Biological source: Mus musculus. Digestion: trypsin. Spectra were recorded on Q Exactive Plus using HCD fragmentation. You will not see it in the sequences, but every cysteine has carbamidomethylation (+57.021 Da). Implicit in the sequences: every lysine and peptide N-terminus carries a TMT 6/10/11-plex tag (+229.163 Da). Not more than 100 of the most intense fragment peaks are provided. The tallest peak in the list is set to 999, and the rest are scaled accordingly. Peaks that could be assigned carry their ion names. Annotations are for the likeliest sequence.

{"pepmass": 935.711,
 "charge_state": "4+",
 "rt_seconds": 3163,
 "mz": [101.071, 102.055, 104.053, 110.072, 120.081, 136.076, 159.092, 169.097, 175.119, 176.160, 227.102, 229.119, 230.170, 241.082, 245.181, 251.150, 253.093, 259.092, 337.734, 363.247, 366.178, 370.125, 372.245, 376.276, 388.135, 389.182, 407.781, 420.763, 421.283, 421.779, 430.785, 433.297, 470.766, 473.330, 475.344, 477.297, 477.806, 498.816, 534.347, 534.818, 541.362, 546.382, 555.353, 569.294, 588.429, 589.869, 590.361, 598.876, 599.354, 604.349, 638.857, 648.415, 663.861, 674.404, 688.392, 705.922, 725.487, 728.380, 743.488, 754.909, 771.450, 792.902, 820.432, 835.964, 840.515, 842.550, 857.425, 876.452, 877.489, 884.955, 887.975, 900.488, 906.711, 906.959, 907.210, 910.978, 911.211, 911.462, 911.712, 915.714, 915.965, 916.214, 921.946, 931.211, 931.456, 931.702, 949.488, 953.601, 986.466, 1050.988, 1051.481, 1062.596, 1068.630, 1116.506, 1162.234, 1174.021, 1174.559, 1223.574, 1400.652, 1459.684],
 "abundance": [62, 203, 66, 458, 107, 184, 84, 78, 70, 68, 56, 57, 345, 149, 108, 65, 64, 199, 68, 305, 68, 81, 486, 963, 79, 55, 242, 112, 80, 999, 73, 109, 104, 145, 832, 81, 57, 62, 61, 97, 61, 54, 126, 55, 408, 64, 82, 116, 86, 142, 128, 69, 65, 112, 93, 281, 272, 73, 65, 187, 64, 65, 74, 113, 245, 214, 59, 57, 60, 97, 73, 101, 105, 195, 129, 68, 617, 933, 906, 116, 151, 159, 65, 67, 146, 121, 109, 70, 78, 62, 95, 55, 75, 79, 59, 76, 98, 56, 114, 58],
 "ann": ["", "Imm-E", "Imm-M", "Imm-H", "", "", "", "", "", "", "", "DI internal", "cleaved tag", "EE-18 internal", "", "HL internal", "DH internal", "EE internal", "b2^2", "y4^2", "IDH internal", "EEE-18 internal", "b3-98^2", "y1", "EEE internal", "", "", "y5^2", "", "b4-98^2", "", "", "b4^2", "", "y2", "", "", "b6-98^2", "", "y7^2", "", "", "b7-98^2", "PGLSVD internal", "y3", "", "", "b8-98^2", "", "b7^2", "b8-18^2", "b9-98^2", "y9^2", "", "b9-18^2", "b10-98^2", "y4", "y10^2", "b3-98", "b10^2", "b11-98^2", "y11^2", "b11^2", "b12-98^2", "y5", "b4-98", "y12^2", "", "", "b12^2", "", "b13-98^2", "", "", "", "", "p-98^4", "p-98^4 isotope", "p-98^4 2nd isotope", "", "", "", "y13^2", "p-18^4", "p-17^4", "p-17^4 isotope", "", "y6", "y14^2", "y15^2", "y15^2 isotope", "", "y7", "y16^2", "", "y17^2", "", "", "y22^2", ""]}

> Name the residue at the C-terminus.
Lysine, K.

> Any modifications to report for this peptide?
Yes. Present: phosphorylation on S3.

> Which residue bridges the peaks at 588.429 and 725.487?
With a residue mass of 137.059, histidine (H) matches the gap of 137.058.

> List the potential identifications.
{"SKS(+79.97)VPGLSVDMEEEEEEEEDIDHLVK": 0.85, "S(+79.97)KSVPGLSVDMEEEEEEEEDIDHLVK": 0.10}
The fragments leave the site open.

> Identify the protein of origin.
Synaptotagmin-like protein 4 (Sytl4, Q9R0Q1), residues 295 to 320.

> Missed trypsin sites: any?
Yes: after K2 (1 in all).

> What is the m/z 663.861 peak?
The identity of the m/z 663.861 peak is y9^2: the last 9 residues (EEDIDHLVK), charge 2+.

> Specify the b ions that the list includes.
b2, b4, b7, b10, b11 and b12.